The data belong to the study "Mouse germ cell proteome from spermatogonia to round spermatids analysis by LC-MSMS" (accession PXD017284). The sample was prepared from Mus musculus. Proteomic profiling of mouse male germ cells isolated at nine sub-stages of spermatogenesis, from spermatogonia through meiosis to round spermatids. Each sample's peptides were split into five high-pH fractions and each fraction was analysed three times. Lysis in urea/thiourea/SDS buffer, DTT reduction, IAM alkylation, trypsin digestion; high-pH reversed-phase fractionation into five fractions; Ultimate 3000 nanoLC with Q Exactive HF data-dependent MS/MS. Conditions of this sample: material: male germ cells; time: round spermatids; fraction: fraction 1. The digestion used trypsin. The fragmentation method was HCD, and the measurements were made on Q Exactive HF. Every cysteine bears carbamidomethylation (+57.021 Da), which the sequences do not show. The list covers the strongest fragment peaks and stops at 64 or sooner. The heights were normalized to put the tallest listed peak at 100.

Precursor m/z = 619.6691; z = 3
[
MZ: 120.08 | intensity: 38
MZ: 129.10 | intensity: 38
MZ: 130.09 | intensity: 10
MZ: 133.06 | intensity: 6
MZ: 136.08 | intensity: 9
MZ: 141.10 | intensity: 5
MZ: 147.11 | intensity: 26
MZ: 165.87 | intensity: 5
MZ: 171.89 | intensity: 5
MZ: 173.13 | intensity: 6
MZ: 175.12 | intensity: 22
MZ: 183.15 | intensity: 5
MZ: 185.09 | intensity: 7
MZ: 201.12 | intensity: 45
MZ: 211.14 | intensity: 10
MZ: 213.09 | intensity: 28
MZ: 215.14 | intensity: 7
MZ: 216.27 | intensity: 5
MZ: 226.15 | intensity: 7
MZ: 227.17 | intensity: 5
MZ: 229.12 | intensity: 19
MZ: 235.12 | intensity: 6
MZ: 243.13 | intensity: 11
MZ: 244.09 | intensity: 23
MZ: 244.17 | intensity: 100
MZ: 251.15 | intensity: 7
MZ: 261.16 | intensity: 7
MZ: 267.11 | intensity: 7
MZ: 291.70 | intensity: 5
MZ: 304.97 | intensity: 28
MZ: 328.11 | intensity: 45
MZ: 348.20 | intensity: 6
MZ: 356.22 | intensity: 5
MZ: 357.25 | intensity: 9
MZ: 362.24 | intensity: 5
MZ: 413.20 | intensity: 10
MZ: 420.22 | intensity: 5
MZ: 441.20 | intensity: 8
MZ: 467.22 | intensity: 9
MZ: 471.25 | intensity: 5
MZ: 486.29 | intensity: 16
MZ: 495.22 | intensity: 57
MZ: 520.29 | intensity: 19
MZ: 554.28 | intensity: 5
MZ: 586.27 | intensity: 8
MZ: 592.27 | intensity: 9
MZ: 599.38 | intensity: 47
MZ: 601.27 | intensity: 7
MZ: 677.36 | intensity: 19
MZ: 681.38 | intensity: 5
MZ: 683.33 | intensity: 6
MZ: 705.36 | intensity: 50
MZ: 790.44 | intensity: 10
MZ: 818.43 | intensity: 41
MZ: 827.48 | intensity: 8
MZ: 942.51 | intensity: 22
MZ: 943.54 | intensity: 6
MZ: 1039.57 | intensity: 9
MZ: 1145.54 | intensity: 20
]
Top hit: DLEHPLLPDDILELPK
Posterior probability: 0.99
Modified residues: none | Formula: C85H137N19O27 | Precursor mass error: -4.1 ppm | Intensity explained: 75% | Bond coverage: 13 of 15 | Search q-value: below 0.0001 | Protein: RecQ-mediated genome instability protein 1 (Rmi1, Q9D4G9) | Residues: 63-78 | Protein's organism: Mus musculus | Stretches of unproven order: D1-L2, E3-H4
Assigned peaks: 244.17 y2 | 495.22 b4 | 705.36 b6 | 599.38 y5 | 201.12 a2 | 328.11 PDD internal | 818.43 b7 | 129.10 y1-H2O | 213.09 PD internal | 147.11 y1 | 942.51 y8 | 1145.54 b10 | 520.29 y9(2+) | 229.12 b2 | 677.36 b12-H2O(2+) | 486.29 y4 | 243.13 LE internal | 211.14 PL internal | 130.09 y1-NH3 | 790.44 a7 | 592.27 b5 | 467.22 a4 | 357.25 y3 | 1039.57 y9 | 827.48 y7 | 267.11 EH internal | 226.15 y2-H2O | 185.09 PD-CO internal | 215.14 LE-CO internal | 348.20 HPL internal | 235.12 HP internal | 227.17 LL internal | 183.15 PL-CO internal | 356.22 ILE internal